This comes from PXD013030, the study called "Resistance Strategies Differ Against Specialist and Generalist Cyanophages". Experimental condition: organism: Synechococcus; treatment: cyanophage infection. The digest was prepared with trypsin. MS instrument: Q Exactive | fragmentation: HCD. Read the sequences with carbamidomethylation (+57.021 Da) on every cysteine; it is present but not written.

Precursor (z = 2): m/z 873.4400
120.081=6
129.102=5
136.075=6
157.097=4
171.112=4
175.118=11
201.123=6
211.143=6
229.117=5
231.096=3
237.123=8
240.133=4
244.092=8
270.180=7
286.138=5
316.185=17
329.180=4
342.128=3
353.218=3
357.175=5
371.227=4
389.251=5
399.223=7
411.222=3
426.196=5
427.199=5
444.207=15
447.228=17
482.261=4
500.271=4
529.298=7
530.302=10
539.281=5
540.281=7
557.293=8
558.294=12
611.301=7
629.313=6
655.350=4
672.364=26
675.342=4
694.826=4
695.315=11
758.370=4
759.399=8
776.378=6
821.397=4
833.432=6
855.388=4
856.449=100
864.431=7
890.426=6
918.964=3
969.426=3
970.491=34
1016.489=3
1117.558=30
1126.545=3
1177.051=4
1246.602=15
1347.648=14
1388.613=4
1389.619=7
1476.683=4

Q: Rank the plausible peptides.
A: LGVETEFNPSPGETLR, very strong, 99%

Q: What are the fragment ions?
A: 120.08 is imm(F), 129.10 is int. GV-CO, 157.10 is int. GV, 171.11 is b2, 175.12 is y1, 201.12 is int. VE-CO, 229.12 is int. VE, 231.10 is int. ET, 270.18 is b3, 286.14 is int. GVE, 371.23 is a4, 389.25 is y3, 399.22 is b4, 482.26 is b5-H2O, 500.27 is b5, 611.30 is b6-H2O, 629.31 is b6, 672.36 is y6, 758.37 is b7-H2O, 759.40 is y7, 776.38 is b7, 856.45 is y8, 864.43 is prec-H2O++, 890.43 is b8, 970.49 is y9, 1117.56 is y10, 1246.60 is y11, 1347.65 is y12, 1476.68 is y13